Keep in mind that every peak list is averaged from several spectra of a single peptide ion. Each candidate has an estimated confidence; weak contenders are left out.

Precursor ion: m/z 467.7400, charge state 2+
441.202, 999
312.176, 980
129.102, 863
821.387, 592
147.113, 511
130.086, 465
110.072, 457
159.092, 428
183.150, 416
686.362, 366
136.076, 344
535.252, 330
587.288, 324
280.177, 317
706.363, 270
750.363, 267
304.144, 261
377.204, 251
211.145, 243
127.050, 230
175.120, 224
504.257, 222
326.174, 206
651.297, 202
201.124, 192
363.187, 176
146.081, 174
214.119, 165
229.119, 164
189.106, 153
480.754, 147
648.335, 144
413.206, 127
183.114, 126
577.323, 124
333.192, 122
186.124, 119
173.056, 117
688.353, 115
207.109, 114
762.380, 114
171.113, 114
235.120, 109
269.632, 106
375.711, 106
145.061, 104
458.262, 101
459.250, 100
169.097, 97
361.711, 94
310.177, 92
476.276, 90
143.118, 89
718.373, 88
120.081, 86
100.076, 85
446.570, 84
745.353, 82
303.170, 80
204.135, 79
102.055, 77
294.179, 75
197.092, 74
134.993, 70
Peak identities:
441.202	b4-H2O
129.102	y1-H2O
821.387	y7
147.113	y1
130.086	y1-NH3
706.363	y6
201.124	a2
363.187	y3
229.119	b2
577.323	y5
688.353	y6-H2O
458.262	y4-H2O
459.250	y4-NH3
476.276	y4
102.055	Imm-E
Proposed peptides:
* IDETLSEK | 0.99
Modified residues: none
Chemical formula: C39H67N9O17
Calculated mass: 933.4655 Da
Share of listed intensity explained: 34%

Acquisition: Organism of origin: Escherichia coli. Acquired with HCD fragmentation.